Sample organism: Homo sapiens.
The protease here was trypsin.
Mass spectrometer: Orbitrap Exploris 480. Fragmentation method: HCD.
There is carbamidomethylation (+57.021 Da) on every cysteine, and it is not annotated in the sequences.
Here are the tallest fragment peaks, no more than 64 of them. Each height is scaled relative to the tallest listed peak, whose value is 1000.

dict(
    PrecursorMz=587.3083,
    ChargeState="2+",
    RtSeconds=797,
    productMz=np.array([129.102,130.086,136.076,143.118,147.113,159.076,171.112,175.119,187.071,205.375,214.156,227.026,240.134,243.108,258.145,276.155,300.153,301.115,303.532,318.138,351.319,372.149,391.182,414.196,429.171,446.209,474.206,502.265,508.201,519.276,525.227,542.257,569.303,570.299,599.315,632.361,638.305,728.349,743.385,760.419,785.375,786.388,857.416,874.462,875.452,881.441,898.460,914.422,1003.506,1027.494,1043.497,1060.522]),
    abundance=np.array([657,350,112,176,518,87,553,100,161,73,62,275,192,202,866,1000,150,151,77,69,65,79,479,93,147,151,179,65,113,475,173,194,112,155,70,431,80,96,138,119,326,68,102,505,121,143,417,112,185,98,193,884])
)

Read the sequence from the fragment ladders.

The precursor, m/z 587.3083 with charge state 2+, has neutral mass 1172.602 Da.

The y-ion series, read from the C-terminus, with a start of 19.018 (water plus a proton):
y1 147.113: +128.095 = K
y2 276.155: +129.042 = E
y3 391.182: +115.027 = D
y4 519.276: +128.094 = K
y5 632.361: +113.085 = L/I
y6 760.419: +128.058 = Q
y7 874.462: +114.043 = N
y8 1003.506: +129.044 = E
y9 1060.522: +57.016 = G
End of the y ladder to MH+: 113.09 = L/I

The b series is read from the N-terminus and starts from a proton (1.007):
b2 171.112: +170.105 = a gap (could be A + V, or G + L/I, in either order)
b3 300.153: +129.041 = E
b4 414.196: +114.043 = N
b5 542.257: +128.061 = Q
b(n) 898.460: +356.203 = residues not identified by this step
b(n) 1027.494: +129.034 = E
Gap between the last b ion and the whole peptide (MH+, less water): 128.10 = K

The assignment is IGENQIKDEK, and calculation gives its mass as 1172.604 Da. The ladders do not distinguish L from I.

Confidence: 99%
Fragment ions: 276.16 = y2, 1060.52 = y9, 258.15 = y2-H2O, 129.10 = y1-H2O, 171.11 = b2, 147.11 = y1, 874.46 = y7, 391.18 = y3, 519.28 = y4, 632.36 = y5, 898.46 = b8, 130.09 = y1-NH3, 243.11 = NQ internal, 542.26 = b5, 1043.50 = y9-NH3, 1003.51 = y8, 143.12 = a2, 525.23 = b5-NH3, 187.07 = GE internal, 301.12 = GEN internal, 300.15 = b3, 429.17 = GENQ internal, 881.44 = b8-NH3, 743.39 = y6-NH3, 760.42 = y6, 1027.49 = b9, 414.20 = b4, 159.08 = GE-CO internal, 372.15 = ENQ internal